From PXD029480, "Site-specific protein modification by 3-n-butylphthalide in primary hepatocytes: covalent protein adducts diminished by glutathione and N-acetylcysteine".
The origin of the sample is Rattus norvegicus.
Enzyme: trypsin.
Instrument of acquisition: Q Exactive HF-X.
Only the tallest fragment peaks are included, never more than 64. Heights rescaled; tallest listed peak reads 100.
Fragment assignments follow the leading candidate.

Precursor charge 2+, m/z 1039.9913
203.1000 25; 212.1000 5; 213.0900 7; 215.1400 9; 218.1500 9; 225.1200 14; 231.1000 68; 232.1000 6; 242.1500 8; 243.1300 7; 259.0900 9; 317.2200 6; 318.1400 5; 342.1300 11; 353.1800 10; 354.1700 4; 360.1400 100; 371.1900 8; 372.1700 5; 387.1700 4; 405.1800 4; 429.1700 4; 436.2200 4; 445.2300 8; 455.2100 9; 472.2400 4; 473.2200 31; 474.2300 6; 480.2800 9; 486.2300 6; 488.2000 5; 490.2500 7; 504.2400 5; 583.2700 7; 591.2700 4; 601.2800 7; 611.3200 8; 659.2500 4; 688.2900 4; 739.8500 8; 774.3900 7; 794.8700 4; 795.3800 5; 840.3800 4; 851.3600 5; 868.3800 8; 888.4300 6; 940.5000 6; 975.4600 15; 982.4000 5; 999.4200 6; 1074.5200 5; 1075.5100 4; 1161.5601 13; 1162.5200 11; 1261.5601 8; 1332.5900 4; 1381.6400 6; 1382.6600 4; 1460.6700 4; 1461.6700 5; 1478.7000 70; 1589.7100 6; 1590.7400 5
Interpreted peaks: y2+ 218.1500, y3+ 317.2200, y4+ 480.2800, y5+ 611.3200, y6+ 774.3900, y7+ 888.4300, y8+ 975.4600, y9+ 1074.5200, y10+ 1161.5601, y12+ 1381.6400, y13+ 1478.7000, y13++ 739.8500, b2+ 231.1000, b3+ 360.1400, b4+ 473.2200, b5+ 601.2800, y13-H2O+ 1460.6700, y13-NH3+ 1461.6700, y14-NH3+ 1589.7100, y14-H2O++ 794.8700, y14-NH3++ 795.3800, b2-H2O+ 213.0900, b3-H2O+ 342.1300, b4-H2O+ 455.2100, b5-H2O+ 583.2700, a2+ 203.1000, a4+ 445.2300, int LQ 242.1500, int EE 259.0900, int ELQ-H2O 353.1800, int ELQ 371.1900, int PGYS 405.1800
Leading candidate: TEELQPGYSVSNYMYVAK
Conf.: confident
Other candidates: none in contention
Modifications: none | Theoretical neutral mass: 2077.9667 Da | Intensity explained: 73% | Cleavages seen: 14 of 17 | Neutral mass: 2077.968 Da